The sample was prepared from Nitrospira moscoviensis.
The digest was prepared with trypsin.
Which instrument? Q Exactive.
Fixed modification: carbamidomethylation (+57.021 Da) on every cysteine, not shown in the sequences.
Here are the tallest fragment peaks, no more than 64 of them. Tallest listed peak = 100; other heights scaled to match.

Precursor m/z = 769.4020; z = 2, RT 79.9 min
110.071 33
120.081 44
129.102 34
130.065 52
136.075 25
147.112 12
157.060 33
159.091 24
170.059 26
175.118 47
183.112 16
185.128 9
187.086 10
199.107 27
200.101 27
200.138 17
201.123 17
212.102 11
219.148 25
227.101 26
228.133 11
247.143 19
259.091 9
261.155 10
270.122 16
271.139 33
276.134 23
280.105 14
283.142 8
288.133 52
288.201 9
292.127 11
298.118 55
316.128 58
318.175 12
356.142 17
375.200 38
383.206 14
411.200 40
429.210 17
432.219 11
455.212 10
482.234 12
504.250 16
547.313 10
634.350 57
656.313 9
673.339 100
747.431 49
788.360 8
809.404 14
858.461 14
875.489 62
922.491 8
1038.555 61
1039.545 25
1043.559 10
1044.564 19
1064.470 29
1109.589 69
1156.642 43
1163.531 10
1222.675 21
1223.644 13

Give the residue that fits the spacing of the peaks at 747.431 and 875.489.
Spacing 128.058 -> glutamine (Q), residue mass 128.059.

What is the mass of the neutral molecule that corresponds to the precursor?
1536.789 Da [(m/z − 1.00728) × 2].

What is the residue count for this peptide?
13 residues in total.

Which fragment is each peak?
1109.589 y(10)+, 875.489 y(8)+, 1038.555 y(9)+, 316.128 b(2)+, 634.350 y(6)+, 298.118 b(2)-H2O+, 288.133 a(2)+, 747.431 y(7)+, 175.118 y(1)+, 411.200 b(3)-H2O+, 136.075 Imm-Y, 159.091 Imm-W, 1222.675 y(11)+, 201.123 LS internal, 429.210 b(3)+, 183.112 LS-H2O internal, 858.461 y(8)-NH3+, 482.234 b(4)-H2O+, 292.127 YQ internal, 547.313 y(5)+, 185.128 IA internal, 288.201 y(2)+

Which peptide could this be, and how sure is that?
EWIAYQLSSATLR
ID confidence: almost certain, 99%